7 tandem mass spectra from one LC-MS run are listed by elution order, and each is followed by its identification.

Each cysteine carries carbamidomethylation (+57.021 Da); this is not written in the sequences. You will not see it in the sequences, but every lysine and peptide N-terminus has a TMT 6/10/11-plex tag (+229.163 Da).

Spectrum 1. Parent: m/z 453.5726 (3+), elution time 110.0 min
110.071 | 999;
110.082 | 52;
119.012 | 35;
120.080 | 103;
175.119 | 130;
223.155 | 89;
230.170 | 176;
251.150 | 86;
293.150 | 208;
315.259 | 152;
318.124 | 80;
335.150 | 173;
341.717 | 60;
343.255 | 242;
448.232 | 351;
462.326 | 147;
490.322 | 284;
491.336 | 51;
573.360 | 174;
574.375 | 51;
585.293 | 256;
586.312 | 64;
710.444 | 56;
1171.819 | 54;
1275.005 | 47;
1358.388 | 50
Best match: IFM[Oxidation]HHLCR
Certainty: very high, 99%
Modified residues: oxidation on M3
Bond coverage: 6 of 7
Peak labels: 175.119 -> y1, 335.150 -> y2, 448.232 -> y3, 585.293 -> y4, 293.150 -> y4^2, 343.255 -> b1, 490.322 -> b2, 318.124 -> y2-NH3, 573.360 -> b3-CH4SO, 315.259 -> a1, 462.326 -> a2, 223.155 -> int HL-CO, 251.150 -> int HL, 110.071 -> immonium H, 120.080 -> immonium F, 230.170 -> cleaved tag

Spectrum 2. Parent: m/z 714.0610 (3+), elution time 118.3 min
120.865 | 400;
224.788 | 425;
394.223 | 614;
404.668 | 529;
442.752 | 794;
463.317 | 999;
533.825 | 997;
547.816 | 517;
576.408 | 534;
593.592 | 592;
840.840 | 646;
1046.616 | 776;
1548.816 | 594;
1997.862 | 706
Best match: QSRGEPPLPEEDLSK
Certainty: high, 90%
Modified residues: only the fixed ones
Bond coverage: 5 of 14
Peak labels: 463.317 -> y2, 576.408 -> y3, 394.223 -> b5^2, 442.752 -> b6^2, 547.816 -> b8^2

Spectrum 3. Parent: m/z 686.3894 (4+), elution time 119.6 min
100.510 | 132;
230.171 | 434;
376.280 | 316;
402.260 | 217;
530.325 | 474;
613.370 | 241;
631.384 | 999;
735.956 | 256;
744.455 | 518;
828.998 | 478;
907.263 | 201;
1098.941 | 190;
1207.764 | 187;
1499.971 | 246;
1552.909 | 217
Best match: ATQTLQTLGEAQSKGEHQK
Certainty: high, 90%
Modified residues: only the fixed ones
Bond coverage: 4 of 18
Peak labels: 376.280 -> y1, 402.260 -> b2, 530.325 -> b3, 744.455 -> b5, 230.171 -> cleaved tag

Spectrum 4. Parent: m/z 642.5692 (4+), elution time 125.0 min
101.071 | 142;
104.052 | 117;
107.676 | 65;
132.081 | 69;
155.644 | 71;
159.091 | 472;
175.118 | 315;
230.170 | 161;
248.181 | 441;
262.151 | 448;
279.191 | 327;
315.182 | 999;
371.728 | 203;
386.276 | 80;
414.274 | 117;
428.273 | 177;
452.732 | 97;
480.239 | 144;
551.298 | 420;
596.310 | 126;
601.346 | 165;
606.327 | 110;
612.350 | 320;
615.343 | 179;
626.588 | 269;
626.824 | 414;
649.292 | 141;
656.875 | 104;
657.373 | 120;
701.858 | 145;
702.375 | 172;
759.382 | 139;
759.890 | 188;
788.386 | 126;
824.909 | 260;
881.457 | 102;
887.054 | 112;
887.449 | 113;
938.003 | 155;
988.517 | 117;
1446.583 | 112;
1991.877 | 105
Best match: RQDLLMDQM[Oxidation]WTVREEESR
Certainty: high, 95%
Modified residues: oxidation on M9
Bond coverage: 11 of 17
Peak labels: 175.118 -> y1, 262.151 -> y2, 649.292 -> y5, 452.732 -> y7^2, 596.310 -> y9^2, 386.276 -> b1, 315.182 -> b3^2, 371.728 -> b4^2, 428.273 -> b5^2, 551.298 -> b7^2, 615.343 -> b8^2, 788.386 -> y6-NH3, 887.449 -> y7-NH3, 988.517 -> y8-NH3, 612.350 -> b3-NH3, 606.327 -> b8-H2O^2, 601.346 -> a3, 101.071 -> immonium Q, 104.052 -> immonium M, 159.091 -> immonium W, 230.170 -> cleaved tag

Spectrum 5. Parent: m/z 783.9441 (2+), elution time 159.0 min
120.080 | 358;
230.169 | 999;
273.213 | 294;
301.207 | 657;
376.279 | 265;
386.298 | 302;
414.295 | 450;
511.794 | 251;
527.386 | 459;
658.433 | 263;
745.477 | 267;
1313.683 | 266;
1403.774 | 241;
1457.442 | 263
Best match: AIIMSMWEK
Certainty: very high, 99%
Modified residues: only the fixed ones
Bond coverage: 6 of 8
Peak labels: 376.279 -> y1, 301.207 -> b1, 414.295 -> b2, 527.386 -> b3, 658.433 -> b4, 745.477 -> b5, 273.213 -> a1, 386.298 -> a2, 230.169 -> cleaved tag

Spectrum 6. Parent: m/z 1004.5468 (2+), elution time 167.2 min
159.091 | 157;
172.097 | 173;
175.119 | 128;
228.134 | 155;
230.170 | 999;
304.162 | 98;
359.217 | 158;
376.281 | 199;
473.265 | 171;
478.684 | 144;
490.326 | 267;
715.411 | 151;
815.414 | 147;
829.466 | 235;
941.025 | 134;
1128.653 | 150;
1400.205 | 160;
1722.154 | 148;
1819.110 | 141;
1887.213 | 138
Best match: ENLENWLNYLNK
Certainty: high, 90%
Modified residues: only the fixed ones
Bond coverage: 4 of 11
Peak labels: 376.281 -> y1, 490.326 -> y2, 359.217 -> b1, 473.265 -> b2, 159.091 -> immonium W, 230.170 -> cleaved tag

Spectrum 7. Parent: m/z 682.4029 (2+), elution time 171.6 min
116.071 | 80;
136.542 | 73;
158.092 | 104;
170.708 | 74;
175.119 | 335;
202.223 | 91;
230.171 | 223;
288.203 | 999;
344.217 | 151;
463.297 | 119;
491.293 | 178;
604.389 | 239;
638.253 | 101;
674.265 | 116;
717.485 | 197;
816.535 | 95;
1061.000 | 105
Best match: NFLLIMDIR
Certainty: very high, 99%
Modified residues: only the fixed ones
Bond coverage: 6 of 8
Peak labels: 175.119 -> y1, 288.203 -> y2, 344.217 -> b1, 491.293 -> b2, 604.389 -> b3, 717.485 -> b4, 158.092 -> y1-NH3, 463.297 -> a2, 230.171 -> cleaved tag

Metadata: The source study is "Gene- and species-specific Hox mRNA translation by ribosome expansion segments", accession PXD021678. Taxonomy: Mus musculus. The study asks how a stem-loop in the 5' UTR of mouse Hoxa9 mRNA recruits ribosomes through rRNA expansion segment ES9S. RNA-protein complexes were pulled down with 4xS1m-aptamer fusion RNAs (Hoxa9 elements P3 and P4 in C3H/10T1/2 cell lysate; Hoxa9 IRES180 and an unrelated viral IRES in E11.5 embryo lysate) against an aptamer-only control, and quantified by TMT 6plex. Digestion protease: trypsin. Run on LTQ Orbitrap Elite, fragmented with HCD.